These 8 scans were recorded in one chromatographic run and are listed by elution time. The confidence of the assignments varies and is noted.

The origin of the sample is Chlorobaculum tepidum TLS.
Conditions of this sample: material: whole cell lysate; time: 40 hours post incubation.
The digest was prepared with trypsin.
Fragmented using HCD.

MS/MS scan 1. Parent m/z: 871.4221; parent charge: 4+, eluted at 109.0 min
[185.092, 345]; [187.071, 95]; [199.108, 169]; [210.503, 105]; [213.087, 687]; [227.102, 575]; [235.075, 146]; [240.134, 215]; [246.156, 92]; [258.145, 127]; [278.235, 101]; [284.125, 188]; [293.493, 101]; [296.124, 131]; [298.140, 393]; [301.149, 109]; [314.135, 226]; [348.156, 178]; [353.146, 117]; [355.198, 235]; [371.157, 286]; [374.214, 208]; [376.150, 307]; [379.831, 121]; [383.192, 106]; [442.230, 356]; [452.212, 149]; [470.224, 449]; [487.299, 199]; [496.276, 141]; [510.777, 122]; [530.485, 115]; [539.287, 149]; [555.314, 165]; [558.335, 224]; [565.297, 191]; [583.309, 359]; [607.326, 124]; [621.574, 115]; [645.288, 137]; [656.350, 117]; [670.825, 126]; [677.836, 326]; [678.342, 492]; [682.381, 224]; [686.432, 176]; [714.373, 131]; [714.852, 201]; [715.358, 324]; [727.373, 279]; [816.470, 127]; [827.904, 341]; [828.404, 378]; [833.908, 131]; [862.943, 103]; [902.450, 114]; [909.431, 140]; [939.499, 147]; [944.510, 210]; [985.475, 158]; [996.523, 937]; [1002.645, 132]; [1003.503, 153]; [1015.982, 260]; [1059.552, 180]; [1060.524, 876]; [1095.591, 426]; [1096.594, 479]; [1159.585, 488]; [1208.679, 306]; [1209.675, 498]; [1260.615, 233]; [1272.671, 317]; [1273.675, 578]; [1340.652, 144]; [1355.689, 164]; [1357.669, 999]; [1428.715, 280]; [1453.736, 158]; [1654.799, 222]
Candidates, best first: {"AAIKELQEHGYNVPDYPEAPSNDEEKAIQAR": "near certain"}
Modifications: none | Share of listed intensity explained: 34%
Fragment matches:
mz,ion
246.156,y_2
298.140,int. PEA
374.214,y_3
376.150,int. PDY
487.299,y_4
496.276,b_5-NH3
510.777,b_9++
539.287,b_10++
558.335,y_5
670.825,y_12-NH3++
677.836,b_12++
678.342,b_12++ isotope
686.432,y_6
714.852,y_13++
715.358,y_13++ isotope
727.373,b_13++
827.904,y_15++
828.404,y_15++ isotope
909.431,y_16++
944.510,y_8
1059.552,y_9
1260.615,y_11
1340.652,y_12-NH3
1357.669,y_12
1428.715,y_13
1453.736,b_13
1654.799,y_15
Probably co-isolated: SPEGVLVGTVM(ox)QGGPAAR, 2+, precursor 871.45. Ions: b_2 185.092, b_3 314.135, b_4 371.157, b_5 470.224, b_6 583.309, y_7 656.350, b_7 682.381, y_9 902.450, y_10 1003.503, y_11 1060.524, y_12 1159.585, y_13 1272.671

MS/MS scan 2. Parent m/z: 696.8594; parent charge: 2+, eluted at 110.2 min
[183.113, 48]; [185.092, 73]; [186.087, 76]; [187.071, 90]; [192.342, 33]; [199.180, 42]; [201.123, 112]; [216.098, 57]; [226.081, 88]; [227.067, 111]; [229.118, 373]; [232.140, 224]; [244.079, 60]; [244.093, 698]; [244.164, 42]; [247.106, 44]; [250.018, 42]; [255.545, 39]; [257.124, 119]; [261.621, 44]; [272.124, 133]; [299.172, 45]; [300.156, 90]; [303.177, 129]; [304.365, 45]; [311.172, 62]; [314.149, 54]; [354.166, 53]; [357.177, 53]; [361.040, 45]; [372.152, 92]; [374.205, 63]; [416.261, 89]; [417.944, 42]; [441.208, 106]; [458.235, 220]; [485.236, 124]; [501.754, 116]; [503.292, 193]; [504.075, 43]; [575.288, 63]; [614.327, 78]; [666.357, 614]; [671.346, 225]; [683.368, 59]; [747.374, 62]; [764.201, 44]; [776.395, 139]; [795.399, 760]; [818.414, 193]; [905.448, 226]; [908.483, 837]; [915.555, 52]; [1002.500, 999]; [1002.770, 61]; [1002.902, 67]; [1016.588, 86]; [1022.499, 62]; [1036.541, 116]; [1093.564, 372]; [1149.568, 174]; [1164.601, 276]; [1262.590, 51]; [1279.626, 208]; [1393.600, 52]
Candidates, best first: {"IDAGQLEYSLAGR": "near certain"}
Modifications: none | Share of listed intensity explained: 50%
Fragment matches:
mz,ion
186.087,int. GQ
187.071,int. DA
201.123,a_2
229.118,b_2
232.140,y_2
257.124,int. AGQ
299.172,int. GQL
300.156,b_3
303.177,y_3
357.177,b_4
372.152,int. DAGQ
416.261,y_4
485.236,b_5
503.292,y_5
666.357,y_6
795.399,y_7
908.483,y_8
1036.541,y_9
1093.564,y_10
1164.601,y_11
1262.590,y_12-NH3
1279.626,y_12
Probably co-isolated: DQFPSFGGVPEGR, 2+, precursor 696.83. Ions: b_2 244.093, y_4 458.235, y_6 614.327, y_7 671.346, y_8 818.414, y_9 905.448, y_10 1002.500, y_11 1149.568

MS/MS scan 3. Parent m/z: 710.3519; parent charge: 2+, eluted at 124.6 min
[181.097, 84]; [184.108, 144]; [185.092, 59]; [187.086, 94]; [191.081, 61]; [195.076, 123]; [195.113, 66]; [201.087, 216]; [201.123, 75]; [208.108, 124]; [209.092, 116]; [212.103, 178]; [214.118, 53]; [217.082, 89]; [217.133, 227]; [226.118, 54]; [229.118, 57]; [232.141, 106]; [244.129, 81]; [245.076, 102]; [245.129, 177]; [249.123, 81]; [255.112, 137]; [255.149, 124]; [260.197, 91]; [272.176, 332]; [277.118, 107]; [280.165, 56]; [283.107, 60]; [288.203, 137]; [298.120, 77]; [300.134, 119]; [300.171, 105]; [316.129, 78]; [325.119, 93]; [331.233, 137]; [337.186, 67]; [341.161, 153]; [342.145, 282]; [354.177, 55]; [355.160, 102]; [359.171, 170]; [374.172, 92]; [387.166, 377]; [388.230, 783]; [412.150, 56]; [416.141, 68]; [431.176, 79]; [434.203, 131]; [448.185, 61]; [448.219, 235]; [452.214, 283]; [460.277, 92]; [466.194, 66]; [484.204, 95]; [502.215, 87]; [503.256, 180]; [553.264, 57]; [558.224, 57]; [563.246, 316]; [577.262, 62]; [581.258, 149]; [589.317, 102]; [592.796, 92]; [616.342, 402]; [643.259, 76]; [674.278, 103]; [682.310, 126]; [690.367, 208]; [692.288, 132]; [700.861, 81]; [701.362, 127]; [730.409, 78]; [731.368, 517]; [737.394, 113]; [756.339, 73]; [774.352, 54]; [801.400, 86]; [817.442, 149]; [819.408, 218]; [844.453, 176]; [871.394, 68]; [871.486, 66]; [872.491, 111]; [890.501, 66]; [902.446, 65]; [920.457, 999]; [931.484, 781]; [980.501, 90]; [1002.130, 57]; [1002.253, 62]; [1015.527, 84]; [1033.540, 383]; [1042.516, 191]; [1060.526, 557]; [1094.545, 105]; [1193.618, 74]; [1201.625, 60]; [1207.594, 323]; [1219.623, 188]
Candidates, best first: {"AEWLTETEEALK": "near certain"}
Modifications: none | Share of listed intensity explained: 24%
Fragment matches:
mz,ion
201.087,b_2
260.197,y_2
331.233,y_3
359.171,a_3
387.166,b_3
431.176,int. TEEA
452.214,y_8-NH3++
460.277,y_4
589.317,y_5
690.367,y_6
801.400,y_7-H2O
819.408,y_7
902.446,y_8-H2O
920.457,y_8
1015.527,y_9-H2O
1033.540,y_9
1219.623,y_10
Probably co-isolated: NPFESIDIDGVGR, 2+, precursor 709.85. Ions: b_2 212.103, y_2 232.141, y_4 388.230, y_5 503.256, y_6 616.342, y_7 731.368, y_8 844.453, y_9 931.484, y_10 1060.526, y_11 1207.594

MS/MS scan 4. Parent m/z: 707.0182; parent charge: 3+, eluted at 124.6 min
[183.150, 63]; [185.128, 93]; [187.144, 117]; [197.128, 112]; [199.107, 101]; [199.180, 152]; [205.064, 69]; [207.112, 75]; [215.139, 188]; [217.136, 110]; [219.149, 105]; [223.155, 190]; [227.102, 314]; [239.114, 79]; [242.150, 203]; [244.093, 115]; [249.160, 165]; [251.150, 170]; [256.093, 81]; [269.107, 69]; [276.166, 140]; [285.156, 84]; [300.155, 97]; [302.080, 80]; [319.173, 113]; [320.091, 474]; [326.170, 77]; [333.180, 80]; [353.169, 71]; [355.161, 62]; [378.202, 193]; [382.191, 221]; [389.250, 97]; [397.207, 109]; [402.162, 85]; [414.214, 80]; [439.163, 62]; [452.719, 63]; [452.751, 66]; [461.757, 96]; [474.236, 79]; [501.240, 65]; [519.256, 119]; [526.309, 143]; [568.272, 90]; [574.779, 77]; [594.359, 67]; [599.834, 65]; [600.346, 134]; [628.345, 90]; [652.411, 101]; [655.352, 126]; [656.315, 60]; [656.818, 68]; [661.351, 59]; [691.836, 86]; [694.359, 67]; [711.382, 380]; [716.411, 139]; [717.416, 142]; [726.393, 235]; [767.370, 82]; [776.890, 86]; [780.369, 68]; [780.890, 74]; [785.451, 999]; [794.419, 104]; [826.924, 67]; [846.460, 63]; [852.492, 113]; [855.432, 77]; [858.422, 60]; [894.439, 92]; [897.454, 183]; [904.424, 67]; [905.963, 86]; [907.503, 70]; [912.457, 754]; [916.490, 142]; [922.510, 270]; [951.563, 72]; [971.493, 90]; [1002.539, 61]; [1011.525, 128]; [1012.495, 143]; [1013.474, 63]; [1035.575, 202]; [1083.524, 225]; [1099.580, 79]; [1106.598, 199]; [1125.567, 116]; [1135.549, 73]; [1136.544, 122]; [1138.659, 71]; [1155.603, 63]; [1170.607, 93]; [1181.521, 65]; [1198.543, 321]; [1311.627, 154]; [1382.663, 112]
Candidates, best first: {"LMHITDTHAQLM(ox)PIYYR": "very likely"}
Modifications: oxidation on M12 | Share of listed intensity explained: 12%
Fragment matches:
mz,ion
217.136,a_2
382.191,b_3
501.240,y_3
574.779,b_10++
694.359,y_5-NH3
711.382,y_5
794.419,y_6-CH4SO
858.422,y_6
907.503,y_7-CH4SO
971.493,y_7
1099.580,y_8
1106.598,y_9-CH4SO
1170.607,y_9

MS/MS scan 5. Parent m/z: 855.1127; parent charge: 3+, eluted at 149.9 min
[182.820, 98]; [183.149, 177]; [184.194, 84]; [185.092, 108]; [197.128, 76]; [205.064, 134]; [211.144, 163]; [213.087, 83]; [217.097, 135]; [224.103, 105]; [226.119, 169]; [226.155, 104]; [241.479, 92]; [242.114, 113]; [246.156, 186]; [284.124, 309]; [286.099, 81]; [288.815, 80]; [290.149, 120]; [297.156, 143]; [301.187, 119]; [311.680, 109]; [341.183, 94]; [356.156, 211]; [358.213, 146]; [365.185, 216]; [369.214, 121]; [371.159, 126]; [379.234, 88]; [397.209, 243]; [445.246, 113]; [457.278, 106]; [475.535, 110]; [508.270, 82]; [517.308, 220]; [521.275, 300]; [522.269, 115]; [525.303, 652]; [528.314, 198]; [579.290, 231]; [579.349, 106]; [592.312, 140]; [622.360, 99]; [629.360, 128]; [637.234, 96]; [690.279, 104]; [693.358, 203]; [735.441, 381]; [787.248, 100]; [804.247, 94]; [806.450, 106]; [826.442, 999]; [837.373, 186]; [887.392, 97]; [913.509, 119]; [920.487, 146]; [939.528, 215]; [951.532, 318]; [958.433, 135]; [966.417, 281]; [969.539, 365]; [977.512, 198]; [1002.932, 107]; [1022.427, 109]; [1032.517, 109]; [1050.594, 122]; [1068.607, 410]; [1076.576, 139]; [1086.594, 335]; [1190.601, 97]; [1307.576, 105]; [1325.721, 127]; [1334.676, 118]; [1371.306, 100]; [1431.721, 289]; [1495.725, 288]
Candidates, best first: {"KPDALPIFSVPSGNYGNLTAGVM(ox)AK": "near certain"}
Modifications: oxidation on M23 | Share of listed intensity explained: 51%
Fragment matches:
mz,ion
224.103,int. PSG-H2O
226.155,b_2
242.114,int. PSG
284.124,int. PDA
301.187,y_3-CH4SO
311.680,b_6++
341.183,b_3
356.156,int. PSGN
358.213,int. PIF
365.185,y_3
397.209,int. PDAL
445.246,int. PIFS
457.278,y_5-CH4SO
521.275,y_5
525.303,b_5
528.314,y_6-CH4SO
592.312,y_6
622.360,b_6
629.360,y_7-CH4SO
693.358,y_7
735.441,b_7
806.450,y_8
913.509,y_10-CH4SO
920.487,y_9
951.532,b_9-H2O
969.539,b_9
977.512,y_10
1050.594,b_10-H2O
1068.607,b_10
1076.576,y_11-CH4SO
1334.676,y_14-CH4SO
1431.721,y_15-CH4SO
1495.725,y_15

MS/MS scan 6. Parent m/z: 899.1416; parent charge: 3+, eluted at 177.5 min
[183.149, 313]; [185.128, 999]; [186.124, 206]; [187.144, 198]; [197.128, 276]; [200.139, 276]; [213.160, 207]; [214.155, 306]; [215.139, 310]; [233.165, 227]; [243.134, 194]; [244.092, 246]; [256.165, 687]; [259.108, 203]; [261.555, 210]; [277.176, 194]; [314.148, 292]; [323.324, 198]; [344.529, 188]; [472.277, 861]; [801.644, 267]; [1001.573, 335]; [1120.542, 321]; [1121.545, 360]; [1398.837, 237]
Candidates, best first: {"LAAAFGSYGWSGEGVKIIESNLANLK": "toss-up"}
Fragment matches:
mz,ion
185.128,b_2
244.092,int. GEG
256.165,b_3
1001.573,y_9
1398.837,y_13

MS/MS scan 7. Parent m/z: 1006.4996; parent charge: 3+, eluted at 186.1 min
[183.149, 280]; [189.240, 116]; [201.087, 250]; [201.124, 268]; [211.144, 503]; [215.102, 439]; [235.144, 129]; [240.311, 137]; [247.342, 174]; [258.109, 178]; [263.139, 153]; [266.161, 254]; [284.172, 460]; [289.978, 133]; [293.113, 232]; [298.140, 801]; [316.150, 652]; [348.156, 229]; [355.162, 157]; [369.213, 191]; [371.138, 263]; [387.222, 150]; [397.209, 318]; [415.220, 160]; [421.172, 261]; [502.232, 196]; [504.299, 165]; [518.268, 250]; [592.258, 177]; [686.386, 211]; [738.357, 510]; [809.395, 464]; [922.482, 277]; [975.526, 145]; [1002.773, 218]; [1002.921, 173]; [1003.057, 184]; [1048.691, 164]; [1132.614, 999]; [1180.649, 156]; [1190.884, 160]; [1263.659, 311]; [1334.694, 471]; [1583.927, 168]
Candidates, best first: {"VDTVYEQMVFAEATVAMPLIAGYAYHK": "very likely"}
Modifications: none | Share of listed intensity explained: 73%
Fragment matches:
mz,ion
183.149,int. PL-CO
201.087,int. AE
201.124,int. TV
211.144,int. PL
215.102,b_2
235.144,int. VY-CO
258.109,int. EQ
263.139,int. VY
266.161,y_2-H2O
284.172,y_2
293.113,int. YE
298.140,b_3-H2O
316.150,b_3
348.156,int. FAE
387.222,a_4
397.209,b_4-H2O
415.220,b_4
421.172,int. YEQ
518.268,y_4
738.357,y_6
809.395,y_7
922.482,y_8
1132.614,y_10
1263.659,y_11
1334.694,y_12

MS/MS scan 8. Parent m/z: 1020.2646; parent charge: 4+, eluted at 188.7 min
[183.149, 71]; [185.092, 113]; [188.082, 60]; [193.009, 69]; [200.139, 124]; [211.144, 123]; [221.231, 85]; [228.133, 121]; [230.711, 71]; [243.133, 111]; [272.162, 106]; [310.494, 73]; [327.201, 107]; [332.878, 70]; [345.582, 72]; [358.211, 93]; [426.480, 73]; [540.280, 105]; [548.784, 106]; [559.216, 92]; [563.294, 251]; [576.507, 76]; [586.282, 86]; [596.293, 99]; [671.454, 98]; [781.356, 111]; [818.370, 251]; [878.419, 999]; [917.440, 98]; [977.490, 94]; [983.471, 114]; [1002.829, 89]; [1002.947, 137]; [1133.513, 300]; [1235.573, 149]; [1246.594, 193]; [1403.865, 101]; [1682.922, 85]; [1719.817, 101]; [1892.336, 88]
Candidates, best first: {"NLVQENTLTVNDLVFPLFVM(ox)PGTNAVEEVPSMPGSFR": "toss-up"}
Fragment matches:
mz,ion
200.139,a_2
228.133,b_2
327.201,b_3
358.211,int. FPL
540.280,int. PGTNAV
563.294,y_5
781.356,y_7
878.419,y_8
977.490,y_9
1235.573,y_11